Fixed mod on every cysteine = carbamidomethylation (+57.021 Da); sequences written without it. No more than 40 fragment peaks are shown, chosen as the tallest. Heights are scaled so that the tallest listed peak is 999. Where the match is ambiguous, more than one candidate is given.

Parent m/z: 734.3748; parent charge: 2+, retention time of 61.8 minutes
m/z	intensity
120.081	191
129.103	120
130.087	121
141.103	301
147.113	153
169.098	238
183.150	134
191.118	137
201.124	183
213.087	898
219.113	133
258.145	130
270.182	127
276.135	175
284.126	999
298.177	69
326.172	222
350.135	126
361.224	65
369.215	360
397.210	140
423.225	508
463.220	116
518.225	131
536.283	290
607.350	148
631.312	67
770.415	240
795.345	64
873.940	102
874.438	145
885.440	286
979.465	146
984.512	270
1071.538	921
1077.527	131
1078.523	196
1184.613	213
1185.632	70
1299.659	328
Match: APDISVDYAIFEK
ID confidence: 99%
Mods: none | Molecular formula: C68H102N14O22 | Calculated monoisotopic mass: 1466.7293 Da | Precursor error: +3.9 ppm | Intensity explained: 77% | Bond coverage: 9 of 12 | Organism: Brucella abortus | Residues the ladder does not order: A1-P2, A9-I10, F11-E12
Assigned peaks: b3 284.126, y9 1071.538, PD internal 213.087, y3 423.225, a4 369.215, y11 1299.659, a2 141.103, y7 885.440, y8 984.512, y6 770.415, b2 169.098, PDI internal 326.172, y10 1184.613, immonium F 120.081, IS internal 201.124, y1 147.113, y5 607.350, b4 397.210, y2-H2O 258.145, DYA internal 350.135, y1-NH3 130.087, y1-H2O 129.103, DYAI internal 463.220

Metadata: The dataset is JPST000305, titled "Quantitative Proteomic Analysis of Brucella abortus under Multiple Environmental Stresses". The specimen is from Brucella abortus. Recorded for this sample: strain: 104-M; material: cells. The digest was prepared with trypsin. Data acquired on Q Exactive.